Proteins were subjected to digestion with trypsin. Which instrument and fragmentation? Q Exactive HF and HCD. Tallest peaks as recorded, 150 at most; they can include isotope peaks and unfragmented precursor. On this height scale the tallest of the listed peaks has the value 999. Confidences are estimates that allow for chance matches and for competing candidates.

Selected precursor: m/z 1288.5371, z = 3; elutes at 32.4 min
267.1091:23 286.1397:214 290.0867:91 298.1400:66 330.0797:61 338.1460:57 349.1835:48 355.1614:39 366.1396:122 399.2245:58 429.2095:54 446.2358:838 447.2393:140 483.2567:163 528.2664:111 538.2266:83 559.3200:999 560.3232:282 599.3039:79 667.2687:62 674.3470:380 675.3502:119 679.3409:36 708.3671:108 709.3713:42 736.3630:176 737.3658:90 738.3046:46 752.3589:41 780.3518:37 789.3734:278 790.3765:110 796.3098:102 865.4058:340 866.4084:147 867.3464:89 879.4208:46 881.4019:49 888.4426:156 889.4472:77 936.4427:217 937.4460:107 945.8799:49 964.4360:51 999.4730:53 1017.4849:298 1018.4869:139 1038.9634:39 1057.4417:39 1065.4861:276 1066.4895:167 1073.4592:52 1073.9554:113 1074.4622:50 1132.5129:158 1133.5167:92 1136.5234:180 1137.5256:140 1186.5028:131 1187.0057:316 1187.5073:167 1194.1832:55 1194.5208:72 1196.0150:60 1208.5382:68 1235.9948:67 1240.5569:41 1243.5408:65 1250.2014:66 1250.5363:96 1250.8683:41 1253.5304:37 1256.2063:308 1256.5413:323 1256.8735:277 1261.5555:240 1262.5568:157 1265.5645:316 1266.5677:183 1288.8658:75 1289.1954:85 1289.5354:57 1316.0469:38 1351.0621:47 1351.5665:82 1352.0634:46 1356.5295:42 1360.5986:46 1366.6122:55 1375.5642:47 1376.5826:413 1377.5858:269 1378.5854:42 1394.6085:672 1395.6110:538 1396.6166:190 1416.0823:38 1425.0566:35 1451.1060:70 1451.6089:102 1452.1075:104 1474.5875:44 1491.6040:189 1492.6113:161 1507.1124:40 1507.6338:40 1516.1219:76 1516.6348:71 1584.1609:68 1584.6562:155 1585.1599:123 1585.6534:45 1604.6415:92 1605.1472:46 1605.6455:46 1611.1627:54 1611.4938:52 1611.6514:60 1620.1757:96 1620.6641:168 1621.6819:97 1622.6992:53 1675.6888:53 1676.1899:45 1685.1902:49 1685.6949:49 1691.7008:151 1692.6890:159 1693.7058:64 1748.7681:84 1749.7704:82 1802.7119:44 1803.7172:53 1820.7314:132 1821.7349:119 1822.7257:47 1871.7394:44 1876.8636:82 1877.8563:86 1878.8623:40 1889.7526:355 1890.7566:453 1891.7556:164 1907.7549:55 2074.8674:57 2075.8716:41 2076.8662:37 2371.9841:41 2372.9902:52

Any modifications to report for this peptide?
Yes. Present: phosphorylation on S19.

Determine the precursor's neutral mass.
The calculation (m/z − 1.00728) × 3 returns 3862.589 Da.

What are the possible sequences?
ADVLEAHEAEAEEPEAGKS(+79.97)EAEDDEDEVDDLPSSR, 99%

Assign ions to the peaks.
349.18 y3
446.24 y4
559.32 y5
674.35 y6
789.37 y7
888.44 y8
1017.48 y9
1132.51 y10
1261.56 y11
1376.58 y12
1491.60 y13
1691.70 y15
1820.73 y16
286.14 b3
399.22 b4
528.27 b5
599.30 b6
736.36 b7
865.41 b8
936.44 b9
1065.49 b10
1136.52 b11
1265.56 b12
1394.61 b13
1748.77 b17
1876.86 b18
429.21 y4-NH3
999.47 y9-H2O
1243.54 y11-H2O
1474.59 y13-NH3
1802.71 y16-H2O
1889.75 y17-H3PO4
2074.87 y19-H3PO4
1073.46 y20-H3PO4^2
2371.98 y22-H3PO4
1186.50 y22-H3PO4^2
1351.06 y25-H3PO4^2
1451.11 y27-H3PO4^2
1584.16 y29-H3PO4^2
1235.99 b23-NH3^2
708.37 a7
1366.61 a13
267.11 internal-HE
298.14 internal-PEA
338.15 internal-EAH
355.16 internal-PEAG
483.26 internal-PEAGK
447.24 y4+i
560.32 y5+i
675.35 y6+i
709.37 a7+i
737.37 b7+i
790.38 y7+i
866.41 b8+i
889.45 y8+i
937.45 b9+i
1018.49 y9+i
1066.49 b10+i
1073.96 y20-H3PO4^2+i
1074.46 y20-H3PO4^2+2i
1133.52 y10+i
1137.53 b11+i
1187.01 y22-H3PO4^2+i
1187.51 y22-H3PO4^2+2i
1262.56 y11+i
1266.57 b12+i
1351.57 y25-H3PO4^2+i
1352.06 y25-H3PO4^2+2i
1377.59 y12+i
1378.59 y12+2i
1395.61 b13+i
1396.62 b13+2i
1451.61 y27-H3PO4^2+i
1452.11 y27-H3PO4^2+2i
1492.61 y13+i
1584.66 y29-H3PO4^2+i
1585.16 y29-H3PO4^2+2i
1585.65 y29-H3PO4^2+3i
1749.77 b17+i
1803.72 y16-H2O+i
1821.73 y16+i
1822.73 y16+2i
1877.86 b18+i
1878.86 b18+2i
1890.76 y17-H3PO4+i
1891.76 y17-H3PO4+2i
2075.87 y19-H3PO4+i
2076.87 y19-H3PO4+2i
2372.99 y22-H3PO4+i

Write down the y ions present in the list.
y3, y4, y5, y6, y7, y8, y9, y10, y11, y12, y13, y15 and y16.